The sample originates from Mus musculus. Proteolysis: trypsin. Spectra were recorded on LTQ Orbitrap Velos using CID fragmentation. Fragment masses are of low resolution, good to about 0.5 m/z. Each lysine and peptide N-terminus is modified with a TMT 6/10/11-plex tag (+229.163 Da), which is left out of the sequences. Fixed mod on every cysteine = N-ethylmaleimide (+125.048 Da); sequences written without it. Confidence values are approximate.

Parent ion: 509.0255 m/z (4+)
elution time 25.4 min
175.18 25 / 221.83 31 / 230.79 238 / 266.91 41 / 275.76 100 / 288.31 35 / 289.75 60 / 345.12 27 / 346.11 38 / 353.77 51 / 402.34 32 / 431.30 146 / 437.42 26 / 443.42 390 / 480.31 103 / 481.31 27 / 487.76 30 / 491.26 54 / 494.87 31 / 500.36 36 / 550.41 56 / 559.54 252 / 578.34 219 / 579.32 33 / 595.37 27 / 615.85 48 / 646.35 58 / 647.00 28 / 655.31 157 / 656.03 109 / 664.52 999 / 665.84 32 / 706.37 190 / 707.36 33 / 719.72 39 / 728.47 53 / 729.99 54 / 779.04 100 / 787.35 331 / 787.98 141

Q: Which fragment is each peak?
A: y1 +R (175.18); y3 2+ +ER (230.79); y4 2+ +D (288.31); y7 2+ +LRD (480.31); y9 2+ +SA (559.54); y10 2+ +I (615.85); y11 2+ +P (664.52); y11 3+ (443.42); y12 2+ +Q (728.47); b2 +NS (431.30); b3 +F (578.34); b4 +Q (706.37); b11 2+ (729.99); b12 2+ +D (787.35); y11-H2O 2+ (655.31); b3 isotope (579.32); b4 isotope (707.36)

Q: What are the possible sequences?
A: NSFQPISALRDDERR - confident, 99%

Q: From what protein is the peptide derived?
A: RNA-binding protein 10 (Rbm10, Q99KG3), residues 671 to 685.